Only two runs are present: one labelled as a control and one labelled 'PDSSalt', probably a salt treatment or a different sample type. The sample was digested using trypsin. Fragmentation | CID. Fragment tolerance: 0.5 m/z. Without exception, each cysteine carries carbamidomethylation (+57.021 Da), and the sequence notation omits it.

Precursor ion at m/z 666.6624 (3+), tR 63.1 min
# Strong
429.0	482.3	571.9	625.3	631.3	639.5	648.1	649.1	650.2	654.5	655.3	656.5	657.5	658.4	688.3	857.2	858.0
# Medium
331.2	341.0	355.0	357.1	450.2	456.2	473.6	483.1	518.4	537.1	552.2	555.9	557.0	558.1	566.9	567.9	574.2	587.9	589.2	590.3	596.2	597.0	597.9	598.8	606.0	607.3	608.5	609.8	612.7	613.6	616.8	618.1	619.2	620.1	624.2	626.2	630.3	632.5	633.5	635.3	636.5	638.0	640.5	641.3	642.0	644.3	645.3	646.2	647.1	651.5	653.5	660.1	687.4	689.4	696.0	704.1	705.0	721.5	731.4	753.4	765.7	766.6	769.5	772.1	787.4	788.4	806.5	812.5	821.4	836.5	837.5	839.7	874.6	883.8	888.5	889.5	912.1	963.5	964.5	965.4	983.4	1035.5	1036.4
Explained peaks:
* 450.2 = y3
* 537.1 = y4
* 624.2 = y5
* 753.4 = y6
* 963.5 = y8
* 482.3 = y8++
* 555.9 = y9++
* 721.5 = y12++
* 772.1 = y13++
* 821.4 = y14++
* 357.1 = b4
* 456.2 = b5
* 888.5 = b9
* 1035.5 = b10
* 518.4 = b10++
* 566.9 = b11++
* 731.4 = b14++
* 964.5 = y8 13C
* 1036.4 = b10 13C
Assignment: VTGVVTCGNFPLESSFQR (highly likely, 90%)
Chemical formula: C87H136N24O28S; Theoretical neutral mass: 1996.9677 Da; Bonds covered: 10 of 17; Observed mass: 1996.965 Da; Order taken from the database: V1-V4, C7-N9, F16-R18